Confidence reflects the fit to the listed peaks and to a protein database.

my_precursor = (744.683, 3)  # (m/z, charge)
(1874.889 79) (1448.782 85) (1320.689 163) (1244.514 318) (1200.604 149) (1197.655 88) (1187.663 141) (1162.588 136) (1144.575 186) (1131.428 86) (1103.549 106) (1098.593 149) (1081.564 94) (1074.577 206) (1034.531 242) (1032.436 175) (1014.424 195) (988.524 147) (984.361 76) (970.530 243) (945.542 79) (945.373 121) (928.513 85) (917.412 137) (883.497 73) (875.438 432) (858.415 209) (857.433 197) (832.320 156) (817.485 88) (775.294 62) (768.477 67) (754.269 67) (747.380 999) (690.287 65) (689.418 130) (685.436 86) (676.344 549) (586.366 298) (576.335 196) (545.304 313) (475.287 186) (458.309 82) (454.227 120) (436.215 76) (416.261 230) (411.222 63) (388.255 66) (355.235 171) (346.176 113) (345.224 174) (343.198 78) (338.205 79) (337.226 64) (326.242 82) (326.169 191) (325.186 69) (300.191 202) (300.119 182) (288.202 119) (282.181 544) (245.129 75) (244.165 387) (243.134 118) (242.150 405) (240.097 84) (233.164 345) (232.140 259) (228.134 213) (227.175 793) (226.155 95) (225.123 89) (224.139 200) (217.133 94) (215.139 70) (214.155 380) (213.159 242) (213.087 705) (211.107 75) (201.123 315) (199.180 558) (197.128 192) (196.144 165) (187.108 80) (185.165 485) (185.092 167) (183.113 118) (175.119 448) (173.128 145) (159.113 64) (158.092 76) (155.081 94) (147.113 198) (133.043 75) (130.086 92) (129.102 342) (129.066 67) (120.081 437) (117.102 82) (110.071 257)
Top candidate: IFC(cam)C(cam)HGGLSPDLQAMEQIR
Probability correct: 99%
PTMs: carbamidomethylation on C3 and carbamidomethylation on C4
Calculated monoisotopic mass: 2231.0286 Da
Explained intensity: 34%
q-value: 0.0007
Protein: Serine/threonine-protein phosphatase (LOC118274918, A0A9R0DCY4)
Residues: 171-189
Species: Spodoptera frugiperda
Observed mass: 2231.027 Da
Peak identities: 175.119 is y1, 288.202 is y2, 416.261 is y3, 545.304 is y4, 676.344 is y5, 747.380 is y6, 875.438 is y7, 988.524 is y8, 1103.549 is y9, 1200.604 is y10, 775.294 is b6, 832.320 is b7, 1032.436 is b9, 1244.514 is b11, 158.092 is y1-NH3, 857.433 is y7-H2O, 858.415 is y7-NH3, 1014.424 is b9-H2O, 233.164 is a2, 228.134 is int GGL, 300.119 is int SPD, 326.169 is int PDL, 454.227 is int PDLQ, 110.071 is immonium H, 120.081 is immonium F, 133.043 is immonium C(cam)

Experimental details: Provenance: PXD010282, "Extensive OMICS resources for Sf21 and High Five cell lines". The study's record names Spodoptera frugiperda and Trichoplusia ni. Recorded for this sample: strain: Sf21; material: cells; extract: tryptic peptides, high pH reversed-phase prefractionated; method: MaxQuant Andromeda peak list, HCD FTMS. The peptides come from proteins digested with trypsin. These are deconvoluted peaks, so an ion of higher charge, the precursor included, can appear at its 1+ m/z.